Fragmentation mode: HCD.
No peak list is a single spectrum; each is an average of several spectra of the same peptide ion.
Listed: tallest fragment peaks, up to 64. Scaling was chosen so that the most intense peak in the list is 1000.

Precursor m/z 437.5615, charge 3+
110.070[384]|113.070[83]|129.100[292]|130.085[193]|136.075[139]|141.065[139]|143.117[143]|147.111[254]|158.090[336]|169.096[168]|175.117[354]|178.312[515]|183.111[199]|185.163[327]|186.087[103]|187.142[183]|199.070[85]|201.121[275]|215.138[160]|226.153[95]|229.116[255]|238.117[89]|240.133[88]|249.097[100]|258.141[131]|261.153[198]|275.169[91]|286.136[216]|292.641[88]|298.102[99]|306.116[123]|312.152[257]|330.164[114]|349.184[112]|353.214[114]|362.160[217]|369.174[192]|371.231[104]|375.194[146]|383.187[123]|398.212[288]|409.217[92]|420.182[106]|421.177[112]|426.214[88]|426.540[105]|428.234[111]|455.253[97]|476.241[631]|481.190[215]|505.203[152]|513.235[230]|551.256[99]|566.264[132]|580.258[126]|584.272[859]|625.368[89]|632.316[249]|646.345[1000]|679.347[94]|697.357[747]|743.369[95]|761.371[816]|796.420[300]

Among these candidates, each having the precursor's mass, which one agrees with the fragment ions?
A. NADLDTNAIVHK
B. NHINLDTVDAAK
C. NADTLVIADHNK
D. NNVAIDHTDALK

Best fit: C
The b and y ion matches total 2 for A, 1 for B, 11 for C and 1 for D.

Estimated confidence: 99%
Marked peaks:
147.111: y1
261.153: y2
398.212: y3
513.235: y4
584.272: y5
292.641: y5++
697.357: y6
349.184: y6++
796.420: y7
455.253: y8++
186.087: b2
129.100: y1-H2O
130.085: y1-NH3
566.264: y5-H2O
679.347: y6-H2O
158.090: a2
312.152: DTL-H2O internal
330.164: DTL internal
110.070: immonium H